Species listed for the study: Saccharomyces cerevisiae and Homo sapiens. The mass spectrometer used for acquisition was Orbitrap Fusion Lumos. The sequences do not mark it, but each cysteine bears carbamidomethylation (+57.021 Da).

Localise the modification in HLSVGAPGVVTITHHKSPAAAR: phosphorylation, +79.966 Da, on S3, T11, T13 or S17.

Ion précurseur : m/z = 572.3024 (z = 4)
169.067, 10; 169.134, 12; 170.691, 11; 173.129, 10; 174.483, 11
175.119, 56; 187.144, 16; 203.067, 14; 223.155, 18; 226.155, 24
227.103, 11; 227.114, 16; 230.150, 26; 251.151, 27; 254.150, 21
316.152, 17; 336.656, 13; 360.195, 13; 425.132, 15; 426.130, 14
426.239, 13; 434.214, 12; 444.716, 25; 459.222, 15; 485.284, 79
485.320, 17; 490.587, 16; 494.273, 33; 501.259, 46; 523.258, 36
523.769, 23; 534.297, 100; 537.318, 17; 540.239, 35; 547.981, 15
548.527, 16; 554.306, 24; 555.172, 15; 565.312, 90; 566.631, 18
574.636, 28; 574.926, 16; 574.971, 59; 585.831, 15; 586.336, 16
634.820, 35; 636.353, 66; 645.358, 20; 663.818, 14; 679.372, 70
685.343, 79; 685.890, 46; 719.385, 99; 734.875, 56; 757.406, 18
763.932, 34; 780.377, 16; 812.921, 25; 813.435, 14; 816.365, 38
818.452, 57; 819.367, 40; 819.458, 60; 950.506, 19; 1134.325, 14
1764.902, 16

For y8^2+ at 459.222 and y7 at 780.377, S17 gives a match and placement on T13 gives none. S17 accounts for y8^2+ at 459.222, y11^2+ at 634.820 and y7 at 780.377, which T11 cannot do. Compatible with b6 at 565.312, y12^2+ at 685.343 and b8 at 719.385: S17. Not compatible: S3. The position is S17, as in HLSVGAPGVVTITHHKS[Phospho]PAAAR.

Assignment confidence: 0.99
Fragment annotation: 175.119 is y1, 223.155 is a2, 251.151 is b2, 254.150 is internal PGV, 360.195 is b8^2+, 459.222 is y8^2+, 485.284 is y5, 494.273 is b5, 537.318 is a6, 554.306 is y6-H3PO4, 565.312 is b6, 574.636 is y16^3+, 585.831 is y11-H3PO4^2+, 586.336 is y11-H3PO4^2+ 13C, 634.820 is y11^2+, 636.353 is y12-H3PO4^2+, 685.343 is y12^2+, 685.890 is y13-H3PO4^2+, 719.385 is b8, 734.875 is y13^2+, 763.932 is y15-H3PO4^2+, 780.377 is y7, 812.921 is y15^2+, 813.435 is y15^2+ 13C, 818.452 is b9, 819.458 is y8-H3PO4